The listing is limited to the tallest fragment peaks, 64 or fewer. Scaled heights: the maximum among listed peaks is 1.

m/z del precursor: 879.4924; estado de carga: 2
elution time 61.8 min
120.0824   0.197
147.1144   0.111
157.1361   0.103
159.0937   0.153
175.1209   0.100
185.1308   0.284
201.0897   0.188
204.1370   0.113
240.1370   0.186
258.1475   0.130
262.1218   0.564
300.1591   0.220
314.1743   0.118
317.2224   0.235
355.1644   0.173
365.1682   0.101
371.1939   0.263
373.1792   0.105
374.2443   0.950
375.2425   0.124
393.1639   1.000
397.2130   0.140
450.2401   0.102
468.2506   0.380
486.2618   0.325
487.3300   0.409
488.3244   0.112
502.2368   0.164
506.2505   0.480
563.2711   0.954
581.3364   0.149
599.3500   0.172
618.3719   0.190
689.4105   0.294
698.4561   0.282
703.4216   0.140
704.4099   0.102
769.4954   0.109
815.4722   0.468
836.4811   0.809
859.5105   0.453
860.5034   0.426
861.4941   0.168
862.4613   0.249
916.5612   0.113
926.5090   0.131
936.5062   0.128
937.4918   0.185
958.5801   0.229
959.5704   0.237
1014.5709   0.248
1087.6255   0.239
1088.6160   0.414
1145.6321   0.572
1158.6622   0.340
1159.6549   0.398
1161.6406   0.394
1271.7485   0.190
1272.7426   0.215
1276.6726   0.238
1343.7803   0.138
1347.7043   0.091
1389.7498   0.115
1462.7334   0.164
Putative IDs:
1. EALTALAEVGVTN(deam)LSLR, about even, 50%
Fragment matches: 175.1209: y1; 375.2425: y3; 488.3244: y4; 704.4099: y6; 860.5034: y8; 959.5704: y9; 1088.6160: y10; 1159.6549: y11; 1272.7426: y12; 1343.7803: y13; 201.0897: b2; 314.1743: b3; 486.2618: b5; 599.3500: b6; 397.2130: b4-H2O; 468.2506: b5-H2O; 581.3364: b6-H2O; 937.4918: b10-H2O

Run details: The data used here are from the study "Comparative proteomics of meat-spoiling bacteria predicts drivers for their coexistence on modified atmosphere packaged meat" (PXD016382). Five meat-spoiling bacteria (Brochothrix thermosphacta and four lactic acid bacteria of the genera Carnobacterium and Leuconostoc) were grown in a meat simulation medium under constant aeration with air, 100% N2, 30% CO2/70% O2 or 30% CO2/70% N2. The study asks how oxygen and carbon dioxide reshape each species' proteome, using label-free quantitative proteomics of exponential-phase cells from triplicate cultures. Sample details: material: bacterial cells; medium: meat simulation medium; time: exponential growth phase. The protease here was trypsin. Instrument used: Q Exactive HF-X. Fragmentation used: HCD.